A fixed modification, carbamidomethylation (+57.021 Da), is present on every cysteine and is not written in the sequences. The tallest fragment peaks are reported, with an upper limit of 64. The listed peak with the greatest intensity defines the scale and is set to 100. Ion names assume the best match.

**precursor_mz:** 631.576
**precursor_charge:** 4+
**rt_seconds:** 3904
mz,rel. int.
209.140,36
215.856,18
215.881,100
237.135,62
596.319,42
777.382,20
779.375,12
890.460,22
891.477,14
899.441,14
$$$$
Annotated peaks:
- 209.14: a_2
- 237.14: b_2
- 596.32: b_5
- 777.38: y_7
- 890.46: y_8
- 899.44: y_16-NH3²⁺
Sequence: HVPVYIQEDMVGHKLGEFAPTR
Estimated probability: 60%

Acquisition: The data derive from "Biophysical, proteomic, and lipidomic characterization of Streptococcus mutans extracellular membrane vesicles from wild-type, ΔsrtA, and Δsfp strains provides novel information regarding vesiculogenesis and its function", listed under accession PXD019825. Sample organism: Streptococcus mutans serotype C. The sample: material: cytoplasmic membrane; medium: Terleckyj defined medium; genotype: sfp deletion. Enzyme: trypsin. For these measurements the instrument was Q Exactive HF.